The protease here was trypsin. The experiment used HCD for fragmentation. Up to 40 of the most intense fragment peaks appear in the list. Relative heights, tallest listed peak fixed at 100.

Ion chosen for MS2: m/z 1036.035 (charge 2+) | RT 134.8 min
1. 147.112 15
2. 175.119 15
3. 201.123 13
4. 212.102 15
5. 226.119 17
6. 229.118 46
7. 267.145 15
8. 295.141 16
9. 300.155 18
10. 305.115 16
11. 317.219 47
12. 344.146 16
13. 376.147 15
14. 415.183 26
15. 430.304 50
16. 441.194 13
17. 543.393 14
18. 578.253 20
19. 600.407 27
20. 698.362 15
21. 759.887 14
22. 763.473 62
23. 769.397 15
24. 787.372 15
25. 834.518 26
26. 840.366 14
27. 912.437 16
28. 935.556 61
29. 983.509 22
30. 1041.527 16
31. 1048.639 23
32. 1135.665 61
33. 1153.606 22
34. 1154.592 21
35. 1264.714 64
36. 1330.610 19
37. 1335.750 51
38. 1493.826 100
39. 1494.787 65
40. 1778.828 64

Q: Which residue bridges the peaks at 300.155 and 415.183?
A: The separation is 115.028, consistent with aspartate (D) at residue mass 115.027.

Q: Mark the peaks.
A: 147.112 y1 | 317.219 y3 | 430.304 y4 | 543.393 y5 | 600.407 y6 | 763.473 y7 | 834.518 y8 | 935.556 y9 | 1048.639 y10 | 1135.665 y11 | 1264.714 y12 | 1335.750 y13 | 1493.826 y15 | 300.155 b3 | 415.183 b4 | 578.253 b5 | 201.123 internal SL | 229.118 internal DI | 344.146 internal DID

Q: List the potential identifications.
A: ADIDYGTAESLTAYGIIGLK 0.99

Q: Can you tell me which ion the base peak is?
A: That peak, m/z 1493.826, is y15: the last 15 residues (GTAESLTAYGIIGLK), charge 1+.

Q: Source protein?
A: Small ribosomal subunit protein uS3 (rpsC, Q6MJ20, Bdellovibrio bacteriovorus), residues 180 to 199.

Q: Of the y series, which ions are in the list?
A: y1, y3, y4, y5, y6, y7, y8, y9, y10, y11, y12, y13 and y15.